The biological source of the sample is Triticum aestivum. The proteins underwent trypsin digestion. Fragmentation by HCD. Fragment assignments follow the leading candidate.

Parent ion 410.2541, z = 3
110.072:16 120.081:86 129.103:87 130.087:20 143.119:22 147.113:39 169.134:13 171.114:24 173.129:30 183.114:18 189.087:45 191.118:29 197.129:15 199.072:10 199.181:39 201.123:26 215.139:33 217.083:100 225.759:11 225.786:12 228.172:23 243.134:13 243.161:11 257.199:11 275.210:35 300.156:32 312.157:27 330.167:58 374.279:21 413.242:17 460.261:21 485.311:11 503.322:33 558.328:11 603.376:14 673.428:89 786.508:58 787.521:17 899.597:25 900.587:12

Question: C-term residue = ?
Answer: K, lysine.

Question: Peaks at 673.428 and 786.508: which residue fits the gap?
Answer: The difference is 113.080, which corresponds to leucine or isoleucine (L/I), residue mass 113.084.

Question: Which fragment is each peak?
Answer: 129.103 (y1-H2O); 130.087 (y1-NH3); 143.119 (int. LG-CO); 147.113 (y1); 171.114 (int. LG); 173.129 (a2); 183.114 (b2-H2O); 189.087 (int. SE-CO); 199.072 (int. SE-H2O); 201.123 (b2); 215.139 (int. EL-CO); 217.083 (int. SE); 228.172 (int. VK); 243.134 (int. EL); 243.161 (y4-H2O++); 257.199 (y2-H2O); 275.210 (y2); 300.156 (int. GIE); 312.157 (b3-H2O); 330.167 (b3); 374.279 (y3); 413.242 (int. ELLG); 485.311 (y4-H2O); 503.322 (y4); 673.428 (y6); 786.508 (y7); 899.597 (y8)

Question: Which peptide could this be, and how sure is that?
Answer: LSELLGIEVKK, almost certain, 99%

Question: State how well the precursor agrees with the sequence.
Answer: Using the theoretical m/z of 410.2552, one obtains an error of -2.7 ppm.

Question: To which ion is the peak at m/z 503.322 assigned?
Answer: What appears at m/z 503.322 is y4, namely the last 4 residues (EVKK), charge 1+.

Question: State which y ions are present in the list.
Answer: y1, y2, y3, y4, y6, y7 and y8.